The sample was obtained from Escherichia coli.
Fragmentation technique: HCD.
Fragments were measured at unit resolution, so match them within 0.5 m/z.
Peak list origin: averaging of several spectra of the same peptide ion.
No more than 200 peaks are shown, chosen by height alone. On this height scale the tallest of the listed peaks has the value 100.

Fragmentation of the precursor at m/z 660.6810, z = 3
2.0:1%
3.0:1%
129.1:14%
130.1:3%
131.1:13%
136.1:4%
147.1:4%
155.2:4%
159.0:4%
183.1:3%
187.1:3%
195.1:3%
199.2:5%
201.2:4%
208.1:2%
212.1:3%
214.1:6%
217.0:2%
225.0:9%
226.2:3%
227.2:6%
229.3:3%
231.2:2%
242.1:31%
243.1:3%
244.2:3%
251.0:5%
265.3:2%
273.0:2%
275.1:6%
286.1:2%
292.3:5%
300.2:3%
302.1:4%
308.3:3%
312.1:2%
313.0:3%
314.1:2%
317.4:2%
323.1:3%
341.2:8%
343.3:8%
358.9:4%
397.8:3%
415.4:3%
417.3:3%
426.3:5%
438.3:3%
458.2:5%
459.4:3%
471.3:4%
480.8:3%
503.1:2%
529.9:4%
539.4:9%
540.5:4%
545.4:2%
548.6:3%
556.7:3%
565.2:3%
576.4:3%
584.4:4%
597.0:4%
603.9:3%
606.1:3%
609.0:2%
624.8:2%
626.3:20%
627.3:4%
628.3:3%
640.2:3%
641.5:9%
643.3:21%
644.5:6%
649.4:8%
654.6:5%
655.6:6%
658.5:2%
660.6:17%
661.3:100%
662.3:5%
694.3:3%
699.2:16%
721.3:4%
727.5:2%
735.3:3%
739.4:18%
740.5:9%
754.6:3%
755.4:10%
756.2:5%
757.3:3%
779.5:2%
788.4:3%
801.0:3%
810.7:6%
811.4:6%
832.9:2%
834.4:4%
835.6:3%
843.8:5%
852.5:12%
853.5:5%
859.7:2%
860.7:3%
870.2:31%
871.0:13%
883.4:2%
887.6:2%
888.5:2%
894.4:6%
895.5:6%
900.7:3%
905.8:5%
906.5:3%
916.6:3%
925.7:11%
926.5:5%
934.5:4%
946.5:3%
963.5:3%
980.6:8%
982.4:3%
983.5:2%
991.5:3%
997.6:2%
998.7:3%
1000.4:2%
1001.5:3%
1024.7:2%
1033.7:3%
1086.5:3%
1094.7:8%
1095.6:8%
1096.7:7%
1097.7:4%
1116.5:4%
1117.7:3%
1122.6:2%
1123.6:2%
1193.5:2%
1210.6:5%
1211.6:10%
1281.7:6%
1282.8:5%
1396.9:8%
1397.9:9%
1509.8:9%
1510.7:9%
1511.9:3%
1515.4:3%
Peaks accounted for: y1 +K at 147.1; y2 +K at 275.1; y3 +Y at 438.3; y4 +T at 539.4; y5 +S at 626.3; y6 +L at 739.4; y7 +L at 852.5; y8 +Q at 980.6; y10 +DD at 1210.6; y10^2+ at 606.1; y11 +A at 1281.7; y11^2+ at 641.5; y12^2+ +D at 699.2; y13 +L at 1509.8; y13^2+ at 755.4; y15^2+ +TQ at 870.2; b2 +IQ at 242.1; b3 +T at 343.3; b4 +Q at 471.3; b5 +L at 584.4; b9 at 1000.4; b13^2+ at 721.3; y1-H2O at 129.1; y10-NH3 at 1193.5; b9-H2O at 982.4; a2 at 214.1; imm(Y) at 136.1; y4 isotope at 540.5; y5 isotope at 627.3; y6 isotope at 740.5; b9-H2O isotope at 983.5; y11 isotope at 1282.8; y13 isotope at 1510.7
Likeliest peptide: IQTQLDADDQLLSTYKK (99%)
Modifications: none